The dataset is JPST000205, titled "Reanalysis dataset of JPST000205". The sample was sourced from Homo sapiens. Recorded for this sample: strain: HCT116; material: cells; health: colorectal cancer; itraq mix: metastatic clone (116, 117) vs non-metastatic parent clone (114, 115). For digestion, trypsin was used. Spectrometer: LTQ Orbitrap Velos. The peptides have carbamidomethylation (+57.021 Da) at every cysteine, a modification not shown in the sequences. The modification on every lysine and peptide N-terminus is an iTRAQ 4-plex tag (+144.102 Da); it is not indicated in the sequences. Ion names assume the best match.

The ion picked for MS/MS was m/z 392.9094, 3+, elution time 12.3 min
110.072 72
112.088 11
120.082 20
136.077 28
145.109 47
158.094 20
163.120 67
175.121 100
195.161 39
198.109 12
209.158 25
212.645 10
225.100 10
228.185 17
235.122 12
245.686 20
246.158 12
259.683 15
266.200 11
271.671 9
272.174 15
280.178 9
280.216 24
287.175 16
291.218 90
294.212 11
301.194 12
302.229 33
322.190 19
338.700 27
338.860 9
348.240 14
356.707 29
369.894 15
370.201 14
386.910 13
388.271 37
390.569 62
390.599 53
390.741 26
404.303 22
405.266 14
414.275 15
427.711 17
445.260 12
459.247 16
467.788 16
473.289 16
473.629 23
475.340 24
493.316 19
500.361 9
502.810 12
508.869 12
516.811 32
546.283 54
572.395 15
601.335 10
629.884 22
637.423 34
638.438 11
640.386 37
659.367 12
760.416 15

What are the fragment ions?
[(110.072, "immonium H"), (112.088, "immonium R-NH3"), (120.082, "immonium F"), (145.109, "tag ion"), (158.094, "y1-NH3"), (175.121, "y1"), (209.158, "b1^2"), (259.683, "b2^2"), (322.190, "y2"), (386.910, "parent-H2O^3"), (459.247, "y3"), (546.283, "y4"), (659.367, "y5"), (760.416, "y6")]

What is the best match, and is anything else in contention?
KTLSHFR - 0.99

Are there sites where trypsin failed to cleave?
1 left uncut: after K1.

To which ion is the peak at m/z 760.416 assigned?
Ion: y6. m/z: 760.416. Corresponds to the last 6 residues (TLSHFR), charge 1+.

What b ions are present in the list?
b1 and b2.

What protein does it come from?
Mitochondrial mRNA pseudouridine synthase RPUSD3 (RPUSD3, Q6P087), residues 218 to 224.